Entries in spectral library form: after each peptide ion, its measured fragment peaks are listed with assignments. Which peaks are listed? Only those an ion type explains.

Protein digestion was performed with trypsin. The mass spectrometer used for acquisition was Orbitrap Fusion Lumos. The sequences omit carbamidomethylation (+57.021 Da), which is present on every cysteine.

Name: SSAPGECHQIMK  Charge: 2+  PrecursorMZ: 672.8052
129.102 0.046 <y1-H2O>
130.086 0.035 <y1-NH3>
147.076 0.036 <a2>
147.113 0.088 <y1>
155.081 0.027 <int. PG>
157.061 0.141 <b2-H2O>
175.071 0.060 <b2>
228.097 0.126 <b3-H2O>
278.153 0.110 <y2>
284.123 0.037 <int. PGE>
391.237 0.029 <y3>
426.154 0.021 <int. CHQ>
444.153 0.023 <int. PGEC>
501.728 0.048 <y8(2+)>
519.295 0.036 <y4>
539.241 0.019 <int. CHQI>
581.212 0.052 <int. PGECH>
656.356 0.055 <y5>
709.270 0.219 <int. PGECHQ>
816.384 0.064 <y6>
945.426 0.037 <y7>
1002.446 0.167 <y8>
1081.486 0.035 <y9-H2O>
1099.500 1.000 <y9>
1170.537 0.077 <y10>
Chance of being right: 0.99